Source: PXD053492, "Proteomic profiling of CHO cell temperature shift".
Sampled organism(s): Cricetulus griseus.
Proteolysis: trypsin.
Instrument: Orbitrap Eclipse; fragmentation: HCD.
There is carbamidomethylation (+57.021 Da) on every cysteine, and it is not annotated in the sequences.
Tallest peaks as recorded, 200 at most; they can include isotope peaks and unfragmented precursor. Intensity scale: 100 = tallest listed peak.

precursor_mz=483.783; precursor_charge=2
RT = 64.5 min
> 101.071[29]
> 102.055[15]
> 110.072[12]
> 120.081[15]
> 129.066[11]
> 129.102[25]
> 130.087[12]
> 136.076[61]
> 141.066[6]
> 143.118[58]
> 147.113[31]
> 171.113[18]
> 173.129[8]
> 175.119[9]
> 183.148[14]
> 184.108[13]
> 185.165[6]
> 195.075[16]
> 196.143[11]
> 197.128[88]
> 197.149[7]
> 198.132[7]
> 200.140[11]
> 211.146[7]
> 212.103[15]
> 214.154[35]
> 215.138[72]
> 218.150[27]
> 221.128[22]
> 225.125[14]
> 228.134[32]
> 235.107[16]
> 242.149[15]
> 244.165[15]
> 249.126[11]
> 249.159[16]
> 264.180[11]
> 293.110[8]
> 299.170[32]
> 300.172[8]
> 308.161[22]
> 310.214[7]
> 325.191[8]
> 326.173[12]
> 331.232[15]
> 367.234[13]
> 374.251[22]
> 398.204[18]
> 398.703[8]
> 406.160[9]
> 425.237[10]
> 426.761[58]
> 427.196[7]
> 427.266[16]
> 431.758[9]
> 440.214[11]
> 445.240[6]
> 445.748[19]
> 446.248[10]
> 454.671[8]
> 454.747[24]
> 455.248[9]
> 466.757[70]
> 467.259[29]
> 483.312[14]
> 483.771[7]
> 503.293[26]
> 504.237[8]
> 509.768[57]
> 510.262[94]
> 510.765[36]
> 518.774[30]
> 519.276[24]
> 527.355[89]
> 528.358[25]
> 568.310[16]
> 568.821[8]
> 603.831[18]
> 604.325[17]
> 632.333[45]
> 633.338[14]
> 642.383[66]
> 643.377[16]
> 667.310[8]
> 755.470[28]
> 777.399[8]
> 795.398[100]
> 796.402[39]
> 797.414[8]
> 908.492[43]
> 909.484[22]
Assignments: 147.113 = y(1) +K, 218.150 = y(2) +A, 331.232 = y(3) +L, 527.355 = y(5) +PV, 264.180 = y(5)++, 642.383 = y(6) +D, 755.470 = y(7) +L, 426.761 = y(8)++ +P, 212.103 = b(2) +NP, 325.191 = b(3) +L, 440.214 = b(4) +D, 129.102 = y(1)-H2O, 130.087 = y(1)-NH3, 200.140 = y(2)-H2O, 195.075 = b(2)-NH3, 308.161 = b(3)-NH3, 184.108 = a(2), 310.214 = int PVL, 326.173 = int PLD, 425.237 = int LDPV, 427.266 = y(8)++ isotope, 528.358 = y(5) isotope
ID: NPLDPVLAK
Certainty: confident, 99%
Molecular formula: C44H75N11O13 | Theoretical neutral mass: 965.5546 Da | Cleavage: one end was not made by the enzyme | Order taken from the database: P5-V6